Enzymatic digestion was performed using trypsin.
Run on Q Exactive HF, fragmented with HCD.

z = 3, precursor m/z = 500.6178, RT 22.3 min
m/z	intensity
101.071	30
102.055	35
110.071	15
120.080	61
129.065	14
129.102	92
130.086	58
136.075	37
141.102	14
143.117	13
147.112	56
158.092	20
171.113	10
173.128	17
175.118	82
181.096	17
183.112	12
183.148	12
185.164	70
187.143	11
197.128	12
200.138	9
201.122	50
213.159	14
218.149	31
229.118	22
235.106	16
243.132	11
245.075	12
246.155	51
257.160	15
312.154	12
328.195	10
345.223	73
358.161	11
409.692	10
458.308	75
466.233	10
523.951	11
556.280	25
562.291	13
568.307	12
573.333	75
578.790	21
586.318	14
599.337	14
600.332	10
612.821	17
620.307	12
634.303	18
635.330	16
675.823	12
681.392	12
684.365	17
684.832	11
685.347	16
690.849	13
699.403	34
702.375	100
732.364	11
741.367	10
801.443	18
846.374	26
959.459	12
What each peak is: {"y1 +R": 175.118, "y2 +A": 246.155, "y3 +V": 345.223, "y4 +L": 458.308, "y5 +D": 573.333, "y6 +E": 702.375, "y7 +V": 801.443, "b1 +(cam)-A": 129.065, "b2 +K": 257.160, "b5 +LES": 586.318, "b6 +L": 699.403, "y1-NH3": 158.092, "y3-NH3": 328.195, "y6-H2O": 684.365, "y6-NH3": 685.347, "b2-H2O++": 120.080, "b5-H2O": 568.307, "b6-H2O": 681.392, "a1": 101.071, "int VA-CO": 143.117, "int VA": 171.113, "int SL-CO": 173.128, "int SL-H2O": 183.112, "int LV-CO": 185.164, "int SL": 201.122, "int LV": 213.159, "int VE": 229.118, "int LE": 243.132, "int ED": 245.075, "int EDL": 358.161, "imm E": 102.055}
Plausible peptides:
  (cam)-AKLESLVEDLVAR (prob. 65%)
  AKLE(cam)SLVEDLVAR (prob. 10%)
Too few site-determining ions to place the modification firmly.
Measured neutral mass: 1498.832 Da